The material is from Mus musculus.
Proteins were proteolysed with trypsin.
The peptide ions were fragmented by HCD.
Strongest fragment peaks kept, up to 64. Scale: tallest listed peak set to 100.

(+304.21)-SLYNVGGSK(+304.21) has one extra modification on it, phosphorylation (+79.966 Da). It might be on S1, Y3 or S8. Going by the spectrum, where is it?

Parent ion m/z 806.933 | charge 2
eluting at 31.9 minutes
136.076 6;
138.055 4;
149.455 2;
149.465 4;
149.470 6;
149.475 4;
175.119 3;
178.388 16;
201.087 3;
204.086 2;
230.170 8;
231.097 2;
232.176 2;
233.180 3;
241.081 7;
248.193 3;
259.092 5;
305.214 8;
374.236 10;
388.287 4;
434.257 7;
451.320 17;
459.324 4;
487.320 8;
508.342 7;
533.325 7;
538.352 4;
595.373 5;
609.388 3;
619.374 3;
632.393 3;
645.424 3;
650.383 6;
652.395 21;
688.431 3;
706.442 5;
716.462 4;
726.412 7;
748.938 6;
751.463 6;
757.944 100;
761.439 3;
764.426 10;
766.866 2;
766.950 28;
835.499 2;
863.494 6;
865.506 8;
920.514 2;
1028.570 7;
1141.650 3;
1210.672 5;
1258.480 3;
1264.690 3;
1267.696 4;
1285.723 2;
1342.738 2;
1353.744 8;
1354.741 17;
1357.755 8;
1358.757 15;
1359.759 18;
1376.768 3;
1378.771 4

The site turns out to be S1: (+304.21)-S(+79.97)LYNVGGSK(+304.21). Fits S1, not Y3: y7 at 1028.570 and y8 at 1141.650. There is a fit between y4 at 652.395, y6 at 865.506 and y7 at 1028.570 and S1, and none between y4 at 652.395, y6 at 865.506 and y7 at 1028.570 and S8.

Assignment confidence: 0.99
Fragment ions: immonium Y at 136.076, cleaved tag at 305.214, y1 at 451.320, b2-H3PO4 at 487.320, y2 at 538.352, y3 at 595.373, b3-H3PO4 at 650.383, y4 at 652.395, y5 at 751.463, p-H3PO4++ at 757.944, b4-H3PO4 at 764.426, b5-H3PO4 at 863.494, y6 at 865.506, b6-H3PO4 at 920.514, y7 at 1028.570, y8 at 1141.650